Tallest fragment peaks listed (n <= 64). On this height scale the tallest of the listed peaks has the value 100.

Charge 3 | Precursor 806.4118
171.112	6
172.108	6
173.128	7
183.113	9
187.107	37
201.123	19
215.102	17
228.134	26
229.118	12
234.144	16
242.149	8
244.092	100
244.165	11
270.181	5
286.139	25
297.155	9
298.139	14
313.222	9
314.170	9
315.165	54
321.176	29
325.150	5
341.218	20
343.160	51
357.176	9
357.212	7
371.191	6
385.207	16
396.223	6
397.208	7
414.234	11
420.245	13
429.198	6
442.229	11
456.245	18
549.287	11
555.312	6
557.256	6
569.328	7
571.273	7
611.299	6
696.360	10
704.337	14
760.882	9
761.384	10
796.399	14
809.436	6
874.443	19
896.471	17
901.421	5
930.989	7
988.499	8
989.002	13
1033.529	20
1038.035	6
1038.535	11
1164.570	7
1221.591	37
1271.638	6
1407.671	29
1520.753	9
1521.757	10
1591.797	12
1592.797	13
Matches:
#1 GADVVDIGVALWGMHSLFEVSSK: high
Theoretical neutral mass: 2416.2097 Da
Error: +1.6 ppm
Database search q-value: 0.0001
From protein: M18 family aminopeptidase (lap, B5Y7J5)
Location: 421-443
Species: Coprothermobacter proteolyticus
Measured neutral mass: 2416.214 Da
Stretches of unproven order: G1-D3, G8-V9, S22-K23
Labelled peaks:
* 171.112 = int. IG
* 173.128 = int. SL-CO
* 183.113 = int. SL-H2O
* 187.107 = int. VS
* 201.123 = int. SL
* 215.102 = int. DV
* 228.134 = int. GVA
* 229.118 = int. DI
* 234.144 = y_2
* 244.092 = b_3
* 270.181 = int. IGV
* 286.139 = int. ADV
* 314.170 = int. DVV
* 315.165 = a_4
* 321.176 = y_3
* 325.150 = b_4-H2O
* 341.218 = int. IGVA
* 343.160 = b_4
* 385.207 = int. ADVV
* 414.234 = a_5
* 420.245 = y_4
* 429.198 = int. DVVD
* 442.229 = b_5
* 549.287 = y_5
* 557.256 = b_6
* 611.299 = y_11++
* 696.360 = y_6
* 704.337 = y_12++
* 760.882 = y_13++
* 761.384 = b_15++
* 796.399 = y_14++
* 809.436 = y_7
* 874.443 = y_16++
* 896.471 = y_8
* 930.989 = y_17++
* 988.499 = y_18++
* 989.002 = y_18++ isotope
* 1033.529 = y_9
* 1038.035 = y_19++
* 1038.535 = y_19++ isotope
* 1164.570 = y_10
* 1221.591 = y_11
* 1407.671 = y_12
* 1520.753 = y_13
* 1521.757 = b_15
* 1591.797 = y_14
* 1592.797 = y_14 isotope

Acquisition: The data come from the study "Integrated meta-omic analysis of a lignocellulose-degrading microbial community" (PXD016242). Conditions of this sample: organism: SEM1b microbial consortium (Ruminiclostridium thermocellum, Coprothermobacter proteolyticus, Methanothermobacter thermautotrophicus and others); material: cells from culture; medium: spruce cellulose medium; time: 18 h. Proteolytic enzyme: trypsin. Instrument = Q Exactive; fragmentation = HCD.